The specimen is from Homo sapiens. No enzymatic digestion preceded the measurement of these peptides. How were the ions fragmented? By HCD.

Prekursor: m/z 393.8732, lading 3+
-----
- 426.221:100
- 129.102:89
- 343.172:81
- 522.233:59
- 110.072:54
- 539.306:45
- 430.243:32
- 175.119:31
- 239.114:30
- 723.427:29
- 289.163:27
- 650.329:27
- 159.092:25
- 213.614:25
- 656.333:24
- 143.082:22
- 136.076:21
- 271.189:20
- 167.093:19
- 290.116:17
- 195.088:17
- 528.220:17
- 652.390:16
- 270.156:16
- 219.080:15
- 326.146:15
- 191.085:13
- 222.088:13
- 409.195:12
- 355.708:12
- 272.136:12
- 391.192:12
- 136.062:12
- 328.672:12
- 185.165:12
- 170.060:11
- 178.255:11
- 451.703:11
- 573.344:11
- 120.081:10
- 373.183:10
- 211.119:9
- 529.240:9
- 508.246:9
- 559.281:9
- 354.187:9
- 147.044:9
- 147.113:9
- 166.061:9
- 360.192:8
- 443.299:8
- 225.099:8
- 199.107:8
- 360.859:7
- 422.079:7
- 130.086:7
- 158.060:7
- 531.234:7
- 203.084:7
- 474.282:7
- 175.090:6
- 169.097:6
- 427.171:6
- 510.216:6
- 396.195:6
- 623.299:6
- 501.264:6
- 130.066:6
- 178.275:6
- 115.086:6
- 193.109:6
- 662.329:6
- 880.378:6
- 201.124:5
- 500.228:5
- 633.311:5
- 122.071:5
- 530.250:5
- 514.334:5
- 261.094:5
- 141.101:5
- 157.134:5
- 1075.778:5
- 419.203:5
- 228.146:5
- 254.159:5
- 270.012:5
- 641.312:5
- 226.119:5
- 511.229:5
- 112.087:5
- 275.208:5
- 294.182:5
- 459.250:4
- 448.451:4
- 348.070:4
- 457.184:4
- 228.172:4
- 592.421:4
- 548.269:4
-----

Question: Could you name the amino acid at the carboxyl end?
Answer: Arginine, R.

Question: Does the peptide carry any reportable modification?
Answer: The answer is no.

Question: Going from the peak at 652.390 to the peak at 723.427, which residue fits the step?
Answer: A residue mass of 71.037, that of alanine (A), matches the observed gap of 71.037.

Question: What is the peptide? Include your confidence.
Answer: THSMALIHNR
Estimated confidence: almost certain, 99%

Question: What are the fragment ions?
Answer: 426.221 y3, 110.072 imm H, 539.306 y4, 175.119 y1, 239.114 b2, 723.427 y6, 289.163 y2, 213.614 y3++, 290.116 int. SMA, 528.220 b5, 652.390 y5, 270.156 y4++, 326.146 b3, 409.195 y3-NH3, 272.136 y2-NH3, 211.119 a2, 360.192 y9+++, 510.216 b5-H2O, 623.299 b6-H2O, 500.228 a5, 641.312 b6, 112.087 imm R-NH3, 457.184 b4